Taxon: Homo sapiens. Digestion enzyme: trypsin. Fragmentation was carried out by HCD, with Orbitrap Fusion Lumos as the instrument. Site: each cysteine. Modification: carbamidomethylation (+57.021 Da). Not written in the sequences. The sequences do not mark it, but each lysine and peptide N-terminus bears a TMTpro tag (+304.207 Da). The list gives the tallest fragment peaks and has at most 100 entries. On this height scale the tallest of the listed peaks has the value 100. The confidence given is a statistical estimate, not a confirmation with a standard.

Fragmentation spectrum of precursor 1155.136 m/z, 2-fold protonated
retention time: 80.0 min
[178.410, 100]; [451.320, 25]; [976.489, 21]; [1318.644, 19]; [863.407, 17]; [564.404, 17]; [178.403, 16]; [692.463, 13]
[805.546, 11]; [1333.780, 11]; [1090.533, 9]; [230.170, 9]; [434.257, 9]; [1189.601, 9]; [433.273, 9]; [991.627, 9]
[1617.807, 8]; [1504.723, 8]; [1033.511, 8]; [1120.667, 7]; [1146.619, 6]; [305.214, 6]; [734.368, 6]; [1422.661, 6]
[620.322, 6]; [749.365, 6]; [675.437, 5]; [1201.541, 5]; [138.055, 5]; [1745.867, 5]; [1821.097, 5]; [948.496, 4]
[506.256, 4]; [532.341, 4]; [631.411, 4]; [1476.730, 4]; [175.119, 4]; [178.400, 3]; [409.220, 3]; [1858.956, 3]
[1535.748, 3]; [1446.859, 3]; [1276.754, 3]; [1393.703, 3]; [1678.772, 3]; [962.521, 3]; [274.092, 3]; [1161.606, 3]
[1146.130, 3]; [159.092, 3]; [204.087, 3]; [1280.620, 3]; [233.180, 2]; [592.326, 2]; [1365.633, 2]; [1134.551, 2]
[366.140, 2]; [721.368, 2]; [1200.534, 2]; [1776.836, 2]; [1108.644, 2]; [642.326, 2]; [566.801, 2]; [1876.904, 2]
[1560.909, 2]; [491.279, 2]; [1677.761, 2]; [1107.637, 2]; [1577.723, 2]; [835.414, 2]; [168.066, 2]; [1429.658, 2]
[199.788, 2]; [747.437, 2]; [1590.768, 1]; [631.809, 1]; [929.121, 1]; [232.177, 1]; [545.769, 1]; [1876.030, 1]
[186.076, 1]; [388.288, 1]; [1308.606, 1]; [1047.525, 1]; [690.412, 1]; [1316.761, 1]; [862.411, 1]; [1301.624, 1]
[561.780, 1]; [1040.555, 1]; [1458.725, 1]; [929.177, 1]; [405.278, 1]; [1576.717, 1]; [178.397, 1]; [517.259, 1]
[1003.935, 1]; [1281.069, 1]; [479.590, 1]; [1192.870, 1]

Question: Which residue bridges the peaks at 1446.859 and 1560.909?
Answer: The match is asparagine (N): gap 114.050, residue mass 114.043.

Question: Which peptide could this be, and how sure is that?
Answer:
1) EGEENIGGVEWLQIK | 99%

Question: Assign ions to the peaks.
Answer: Imm-W = 159.092, whole tag = 305.214, b1 = 434.257, y1 = 451.320, b2 = 491.279, y2 = 564.404, a3 = 592.326, b3 = 620.322, y3-NH3 = 675.437, y3 = 692.463, a4 = 721.368, b4 = 749.365, y4 = 805.546, a5 = 835.414, b5 = 863.407, a6 = 948.496, b6 = 976.489, y5 = 991.627, b7 = 1033.511, b8 = 1090.533, y6 = 1120.667, parent-H2O++ = 1146.130, parent-NH3++ = 1146.619, a9 = 1161.606, b9 = 1189.601, y8 = 1276.754, b10-NH3 = 1301.624, y9-NH3 = 1316.761, b10 = 1318.644, y9 = 1333.780, y10 = 1446.859, a11 = 1476.730, b11 = 1504.723, y11 = 1560.909, b12 = 1617.807, b13 = 1745.867, b14 = 1858.956, y14 = 1876.030

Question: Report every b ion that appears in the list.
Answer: b1, b2, b3, b4, b5, b6, b7, b8, b9, b10, b11, b12, b13 and b14.

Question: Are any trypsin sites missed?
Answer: Zero missed sites.